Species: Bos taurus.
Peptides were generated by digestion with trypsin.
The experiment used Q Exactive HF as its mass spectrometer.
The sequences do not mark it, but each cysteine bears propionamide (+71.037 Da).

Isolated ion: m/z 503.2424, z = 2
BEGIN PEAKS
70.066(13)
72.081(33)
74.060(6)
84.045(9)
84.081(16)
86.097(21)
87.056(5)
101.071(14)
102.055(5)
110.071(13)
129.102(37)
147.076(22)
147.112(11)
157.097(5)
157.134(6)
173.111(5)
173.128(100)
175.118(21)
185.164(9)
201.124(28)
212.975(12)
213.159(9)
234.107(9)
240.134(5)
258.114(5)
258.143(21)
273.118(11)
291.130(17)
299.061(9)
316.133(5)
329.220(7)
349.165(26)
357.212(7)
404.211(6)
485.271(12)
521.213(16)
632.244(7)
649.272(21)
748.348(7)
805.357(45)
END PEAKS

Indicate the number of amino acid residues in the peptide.
9 residues long.

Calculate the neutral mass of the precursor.
1004.470 Da, calculated as (m/z − 1.00728) × 2.

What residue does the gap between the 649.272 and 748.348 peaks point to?
The peaks are 99.076 apart, matching valine (V) with residue mass 99.068.

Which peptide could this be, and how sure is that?
TVGVQGDCR
Match probability: 99%

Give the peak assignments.
y1+ at 175.118; y2+ at 349.165; y4+ at 521.213; y5+ at 649.272; y6+ at 748.348; y7+ at 805.357; b2+ at 201.124; b3+ at 258.143; b4+ at 357.212; b5+ at 485.271; y5-NH3+ at 632.244; y5-H2O++ at 316.133; b3-H2O+ at 240.134; a1+ at 74.060; a2+ at 173.128; a4+ at 329.220; internal-VG-CO at 129.102; internal-VG at 157.097; imm(V) at 72.081; imm(Q-NH3) at 84.045; imm(Q) at 101.071

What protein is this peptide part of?
GMP synthase [glutamine-hydrolyzing] (GMPS, A0A3Q1LUN6), residues 537 to 545.